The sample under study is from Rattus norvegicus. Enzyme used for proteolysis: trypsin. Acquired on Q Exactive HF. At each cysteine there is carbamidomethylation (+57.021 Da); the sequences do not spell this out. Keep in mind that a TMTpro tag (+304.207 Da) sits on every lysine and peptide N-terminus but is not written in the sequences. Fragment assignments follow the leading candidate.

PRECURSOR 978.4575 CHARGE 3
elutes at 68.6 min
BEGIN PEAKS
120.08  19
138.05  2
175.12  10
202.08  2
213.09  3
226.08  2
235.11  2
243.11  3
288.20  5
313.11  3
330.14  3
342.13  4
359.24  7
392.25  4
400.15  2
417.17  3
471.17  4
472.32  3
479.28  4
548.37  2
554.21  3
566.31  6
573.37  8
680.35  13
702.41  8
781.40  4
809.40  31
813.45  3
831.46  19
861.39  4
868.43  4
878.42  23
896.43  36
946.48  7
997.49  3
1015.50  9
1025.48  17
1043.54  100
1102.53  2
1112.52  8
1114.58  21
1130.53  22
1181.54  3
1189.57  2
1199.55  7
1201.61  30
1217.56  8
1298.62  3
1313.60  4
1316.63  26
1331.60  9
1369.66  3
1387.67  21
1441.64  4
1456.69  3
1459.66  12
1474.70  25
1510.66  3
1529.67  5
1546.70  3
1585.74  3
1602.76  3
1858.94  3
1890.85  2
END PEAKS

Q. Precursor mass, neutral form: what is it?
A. Subtract 1.00728 from the m/z and multiply the result by 3: 2932.351 Da.

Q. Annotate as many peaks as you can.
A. 175.12 y1 +R; 288.20 y2 +L; 359.24 y3 +A; 472.32 y4 +L; 573.37 y5 +T; 702.41 y6 +E; 831.46 y7 +E; 946.48 y8 +D; 1043.54 y9 +P; 1114.58 y10 +A; 1201.61 y11 +S; 1316.63 y12 +D; 1387.67 y13 +A; 1474.70 y14 +S; 1602.76 y15 +Q; 392.25 b1 +S; 479.28 b2 +S; 566.31 b3 +S; 680.35 b4 +N; 809.40 b5 +E; 896.43 b6 +S; 1130.53 b8 +FS; 1217.56 b9 +S; 1331.60 b10 +N; 1459.66 b11 +Q; 1546.70 b12 +S; 813.45 y7-H2O; 1298.62 y12-H2O; 1369.66 y13-H2O; 1456.69 y14-H2O; 1585.74 y15-NH3; 878.42 b6-H2O; 1025.48 b7-H2O; 1112.52 b8-H2O; 1199.55 b9-H2O; 1313.60 b10-H2O; 1441.64 b11-H2O; 1529.67 b12-NH3; 781.40 a5; 868.43 a6; 1102.53 a8; 1189.57 a9; 202.08 internal SN; 213.09 internal PD; 235.11 internal SF; 243.11 internal NQ; 330.14 internal SNQ; 342.13 internal PDE; 417.17 internal SSNQ; 471.17 internal PDEE; 120.08 Imm-F

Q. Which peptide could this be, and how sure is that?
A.
1. SSSNESFSSNQSADSAPDEETLALR	near certain, 99%

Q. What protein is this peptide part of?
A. SBF1/SBF2 domain-containing protein (6430548M08Rikl, A6IZL7), residues 72 to 96.

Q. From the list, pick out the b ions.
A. b1, b2, b3, b4, b5, b6, b8, b9, b10, b11 and b12.

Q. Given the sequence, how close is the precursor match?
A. m/z calculated: 978.4571. Resulting error: +0.4 ppm.